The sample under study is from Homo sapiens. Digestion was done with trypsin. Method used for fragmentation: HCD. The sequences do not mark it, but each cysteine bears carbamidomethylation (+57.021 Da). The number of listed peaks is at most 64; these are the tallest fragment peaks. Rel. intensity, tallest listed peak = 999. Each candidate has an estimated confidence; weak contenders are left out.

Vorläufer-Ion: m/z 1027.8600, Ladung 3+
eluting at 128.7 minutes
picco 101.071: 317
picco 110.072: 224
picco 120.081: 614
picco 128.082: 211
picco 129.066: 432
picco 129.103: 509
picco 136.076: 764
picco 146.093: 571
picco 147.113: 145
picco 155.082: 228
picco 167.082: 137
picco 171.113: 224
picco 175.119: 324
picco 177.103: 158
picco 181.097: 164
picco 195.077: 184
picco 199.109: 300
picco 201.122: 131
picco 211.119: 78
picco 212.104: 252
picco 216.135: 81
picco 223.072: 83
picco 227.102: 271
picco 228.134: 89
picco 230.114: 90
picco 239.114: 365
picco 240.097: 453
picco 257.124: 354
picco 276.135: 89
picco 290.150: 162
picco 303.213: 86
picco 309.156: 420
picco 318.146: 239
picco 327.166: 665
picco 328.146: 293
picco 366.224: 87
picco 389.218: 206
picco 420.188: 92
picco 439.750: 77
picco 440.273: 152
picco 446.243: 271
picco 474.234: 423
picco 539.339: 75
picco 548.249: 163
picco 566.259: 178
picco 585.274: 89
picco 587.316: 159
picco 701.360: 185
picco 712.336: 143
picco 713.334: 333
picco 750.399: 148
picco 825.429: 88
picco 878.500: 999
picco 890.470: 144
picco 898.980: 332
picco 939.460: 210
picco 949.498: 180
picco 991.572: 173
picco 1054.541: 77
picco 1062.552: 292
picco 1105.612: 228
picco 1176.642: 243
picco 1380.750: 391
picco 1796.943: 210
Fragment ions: y1 +K = 147.113, y2 +R = 303.213, y3 +H = 440.273, y4 +V = 539.339, y7 +PNQ = 878.500, y7²⁺ = 439.750, y8 +L = 991.572, y9 +N = 1105.612, y10 +A = 1176.642, y12 +GF = 1380.750, y16 = 1796.943, y16²⁺ = 898.980, y17²⁺ +T = 949.498, y19²⁺ +PE = 1062.552, b2 +QQ = 257.124, b9 = 1054.541, y1-H2O = 129.103, y16-NH3²⁺ = 890.470, b2-H2O = 239.114, b2-NH3 = 240.097, b5-NH3 = 566.259, b6-H2O = 712.336, b6-NH3 = 713.334, b7-H2O = 825.429, b8-H2O = 939.460, a1 = 101.071, int. PG = 155.082, int. PT-CO = 171.113, int. PT-H2O = 181.097, int. PT = 199.109, int. NP = 212.104, int. PE = 227.102, int. IN = 228.134, int. TQ = 230.114, int. QF = 276.135, int. QPT-H2O = 309.156, int. PGY = 318.146, int. QPT = 327.166, int. QFI = 389.218, int. PTQF = 474.234, int. PTQFI = 587.316, int. PTQFIN = 701.360, immonium H = 110.072, immonium F = 120.081, immonium Y = 136.076
Assignment: QQPTQFINPETPGYVGFANLPNQVHRK isolated at M+1 (0.90)
Modifications: none
Calculated mass: 3079.5628 Da
Intensity explained: 77%
Species: Homo sapiens
Measured neutral mass: 3080.558 Da (M+1 peak)
Residues whose order the peaks leave open: P3-N8, P12-V15, G16-F17, P21-Q23